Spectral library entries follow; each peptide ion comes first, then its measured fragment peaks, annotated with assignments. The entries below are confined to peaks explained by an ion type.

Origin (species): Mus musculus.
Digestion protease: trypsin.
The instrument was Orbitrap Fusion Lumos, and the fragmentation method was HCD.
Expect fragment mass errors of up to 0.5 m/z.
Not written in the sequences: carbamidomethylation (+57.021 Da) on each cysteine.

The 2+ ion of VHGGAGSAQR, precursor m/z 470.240
(110.08,10) H immonium
(175.13,5) y1
(209.15,12) a2
(220.10,13) b2-NH3
(237.12,40) b2
(294.23,5) b3
(323.15,2) a4
(420.84,90) y9++
(422.17,4) b5
(518.21,6) y5
(589.28,4) y6
(646.26,13) y7
(647.23,3) y7 isotope
(703.33,100) y8
(704.29,28) y8 isotope
Assignment confidence: 99%

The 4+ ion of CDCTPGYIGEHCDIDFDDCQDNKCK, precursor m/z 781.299
(120.09,7) F immonium
(129.04,5) y1-H2O
(133.10,23) a1
(147.07,9) y1
(248.01,7) a2
(276.05,30) b2
(307.18,9) y2
(436.05,16) b3
(476.74,13) y7++
(534.35,16) y8++
(537.11,7) b4
(549.24,9) y4
(647.33,7) y5-NH3
(664.27,7) y5
(665.37,14) y10++
(719.35,8) y17+++
(757.26,12) y18+++
(775.33,6) y6-NH3
(777.08,11) parent-H2O++++
(811.47,8) y19+++
(830.40,10) y20+++
(862.86,100) y21+++
(896.54,14) y22+++
(917.10,9) y14++
(952.33,5) y7
(1293.83,10) y21++
Assignment confidence: 99%